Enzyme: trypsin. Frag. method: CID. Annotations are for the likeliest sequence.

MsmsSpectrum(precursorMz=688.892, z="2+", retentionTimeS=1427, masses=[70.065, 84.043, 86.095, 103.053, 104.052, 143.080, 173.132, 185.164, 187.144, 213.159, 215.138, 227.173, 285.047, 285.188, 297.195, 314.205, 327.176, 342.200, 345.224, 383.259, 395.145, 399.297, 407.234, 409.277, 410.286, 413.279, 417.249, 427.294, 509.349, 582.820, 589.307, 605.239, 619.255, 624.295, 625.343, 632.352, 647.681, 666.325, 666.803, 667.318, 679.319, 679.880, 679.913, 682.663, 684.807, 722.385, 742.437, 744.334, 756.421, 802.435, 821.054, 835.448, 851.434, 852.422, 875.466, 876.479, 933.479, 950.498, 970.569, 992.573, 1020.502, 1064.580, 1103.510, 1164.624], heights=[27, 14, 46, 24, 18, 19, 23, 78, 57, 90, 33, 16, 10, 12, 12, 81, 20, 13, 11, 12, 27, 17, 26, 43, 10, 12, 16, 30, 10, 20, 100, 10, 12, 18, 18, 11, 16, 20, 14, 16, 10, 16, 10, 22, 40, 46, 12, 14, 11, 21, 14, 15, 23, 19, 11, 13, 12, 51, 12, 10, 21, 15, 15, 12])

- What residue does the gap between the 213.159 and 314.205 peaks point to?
  The spacing comes out at 101.046. That corresponds to threonine (T), residue mass 101.048.

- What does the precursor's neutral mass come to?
  1375.769 Da, which is the difference m/z − 1.00728 multiplied by 2.

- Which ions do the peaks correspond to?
  70.065	Imm-P
84.043	Imm-E-H2O
86.095	Imm-L/I
185.164	a(2)
187.144	int. TI-CO
213.159	b(2)
215.138	int. TI
314.205	b(3)
342.200	int. IVE
399.297	a(4)
407.234	y(3)
409.277	b(4)-H2O
413.279	int. VTIV
427.294	b(4)
582.820	y(10)++
625.343	y(5)
632.352	y(11)++
679.880	precursor-H2O++
722.385	y(6)
851.434	y(7)
933.479	y(8)-NH3
950.498	y(8)
970.569	b(9)
1164.624	y(10)

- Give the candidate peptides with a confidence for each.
  LVTIVEPAFPYK
Certainty: near certain, 99%

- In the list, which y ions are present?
  y3, y5, y6, y7, y8, y10 and y11.

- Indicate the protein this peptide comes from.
  Golgi associated RAB2 interactor family member 5B (GARIN5B, F7BGV3), residues 196 to 207.

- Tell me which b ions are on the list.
  b2, b3, b4 and b9.